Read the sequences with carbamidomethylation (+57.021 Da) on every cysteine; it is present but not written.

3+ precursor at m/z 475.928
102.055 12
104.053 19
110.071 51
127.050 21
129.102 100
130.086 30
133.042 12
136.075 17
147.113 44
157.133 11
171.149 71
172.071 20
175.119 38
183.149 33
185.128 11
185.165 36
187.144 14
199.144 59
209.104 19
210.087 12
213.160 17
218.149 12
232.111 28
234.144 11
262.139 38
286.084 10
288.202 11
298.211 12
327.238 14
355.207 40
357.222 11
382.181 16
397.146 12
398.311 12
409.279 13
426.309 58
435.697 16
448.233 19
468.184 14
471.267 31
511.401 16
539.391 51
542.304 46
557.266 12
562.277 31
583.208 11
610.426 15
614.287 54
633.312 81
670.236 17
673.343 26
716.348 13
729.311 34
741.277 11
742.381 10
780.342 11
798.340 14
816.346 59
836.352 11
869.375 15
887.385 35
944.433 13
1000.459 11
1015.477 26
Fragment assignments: y1 +K 147.113 | y2 +A 218.149 | y3 +H 355.207 | y5 +SD 557.266 | y6 +G 614.287 | y7 +D 729.311 | y8 +S 816.346 | y9 +A 887.385 | y10 +I 1000.459 | b3 +KVV 327.238 | b4 +V 426.309 | b5 +I 539.391 | b6 +A 610.426 | y1-H2O 129.102 | y1-NH3 130.086 | y8-H2O 798.340 | y9-H2O 869.375 | b4-NH3 409.279 | a4 398.311 | int VVV 298.211 | int GSDH 397.146 | immonium H 110.071
Putative IDs:
1. KVVVIASDGSDHAK - 99%
Mods: none; Intensity explained: 42%; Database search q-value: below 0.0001; Observed mass: 1424.762 Da; Residues the ladder does not order: K1-V3, S10-D11

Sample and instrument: Organism: Mytilus edulis. Experimental condition: material: digestive gland mitochondria; extract: phosphoprotein enrichment; treatment: normoxic control. The sample was digested using trypsin. Acquired on Q Exactive.